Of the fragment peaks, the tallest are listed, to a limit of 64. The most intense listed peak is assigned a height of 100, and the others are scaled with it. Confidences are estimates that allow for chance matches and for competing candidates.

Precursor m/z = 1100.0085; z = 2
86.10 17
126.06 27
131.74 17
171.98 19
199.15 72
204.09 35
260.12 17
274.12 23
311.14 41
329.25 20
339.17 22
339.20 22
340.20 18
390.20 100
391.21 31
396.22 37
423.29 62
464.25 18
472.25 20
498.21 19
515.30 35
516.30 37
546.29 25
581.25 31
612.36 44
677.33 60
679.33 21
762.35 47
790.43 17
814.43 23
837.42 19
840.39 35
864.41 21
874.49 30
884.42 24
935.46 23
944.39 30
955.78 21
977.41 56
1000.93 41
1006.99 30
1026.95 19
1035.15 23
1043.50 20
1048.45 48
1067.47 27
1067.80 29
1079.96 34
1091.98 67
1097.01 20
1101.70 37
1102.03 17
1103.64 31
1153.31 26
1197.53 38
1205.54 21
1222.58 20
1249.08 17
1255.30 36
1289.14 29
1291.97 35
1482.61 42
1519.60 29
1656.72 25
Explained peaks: L/I immonium = 86.10, b2+ = 199.15, y3+ = 390.20, b4+ = 472.25, y5+ = 546.29, y6+ = 677.33, y17++ = 944.39, b9+ = 977.41, y18++ = 1000.93, b10+ = 1048.45, y11+ = 1222.58, y15+ = 1656.72
Assignment: VVIC[Carbamidomethyl]APSPDAPMFVMGVNEK and a potassium ion in place of a proton (+37.956 Da), position not fixed by the fragments (toss-up)
Neutral mass: 2198.002 Da

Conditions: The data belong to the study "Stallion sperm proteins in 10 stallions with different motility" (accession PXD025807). The sample is from Equus caballus. Experimental condition: material: spermatozoa; method: reversed-phase UHPLC, positive ESI, Q-TOF, auto MS/MS, label-free. Digested with trypsin. Fragmentation mode: CID.